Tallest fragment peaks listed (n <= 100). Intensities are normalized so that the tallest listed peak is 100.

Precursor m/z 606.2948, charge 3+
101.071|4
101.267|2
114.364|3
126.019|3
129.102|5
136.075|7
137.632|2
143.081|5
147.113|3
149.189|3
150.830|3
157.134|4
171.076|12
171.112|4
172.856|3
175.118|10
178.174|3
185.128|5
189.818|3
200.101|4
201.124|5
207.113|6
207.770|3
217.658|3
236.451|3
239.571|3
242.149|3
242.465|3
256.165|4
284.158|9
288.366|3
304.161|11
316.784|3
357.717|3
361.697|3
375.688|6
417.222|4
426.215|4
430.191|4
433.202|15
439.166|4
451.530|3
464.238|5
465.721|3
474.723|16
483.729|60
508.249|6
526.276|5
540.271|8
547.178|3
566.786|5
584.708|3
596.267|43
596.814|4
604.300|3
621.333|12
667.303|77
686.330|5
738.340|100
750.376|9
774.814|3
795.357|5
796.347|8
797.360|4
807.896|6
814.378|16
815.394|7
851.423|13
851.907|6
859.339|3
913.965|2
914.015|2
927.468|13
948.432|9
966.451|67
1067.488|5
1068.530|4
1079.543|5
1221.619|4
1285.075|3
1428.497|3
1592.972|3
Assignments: 738.340 y6 | 667.303 y5 | 966.451 b8 | 483.729 b8++ | 596.267 y4 | 474.723 b8-H2O++ | 433.202 y3 | 851.423 b7 | 621.333 b5 | 304.161 y2 | 175.118 y1 | 750.376 b6 | 948.432 b8-H2O | 540.271 b9++ | 136.075 Y immonium | 375.688 b6++ | 508.249 b4 | 1079.543 b9 | 185.128 internal AI | 1067.488 y9 | 566.786 b10-H2O++ | 143.081 internal AA | 171.112 b1 | 157.134 internal AI-CO | 256.165 internal IAA | 1221.619 b11 | 426.215 b7++
Putative peptide: [Acetyl]-KHEAIETDIAAYEER (99%)
Chemical formula: C78H121N21O29
Theoretical neutral mass: 1815.8639 Da
Backbone bonds with an ion: 12 of 14
Protein: Spectrin beta chain, non-erythrocytic 1 (SPTBN1, Q01082)
Observed mass: 1815.863 Da

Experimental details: Sampled organism(s): Homo sapiens. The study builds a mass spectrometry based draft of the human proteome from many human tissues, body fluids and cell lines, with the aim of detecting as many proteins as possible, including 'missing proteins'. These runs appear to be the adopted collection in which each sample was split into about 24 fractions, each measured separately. The protease used was trypsin. Fragmentation was carried out by HCD.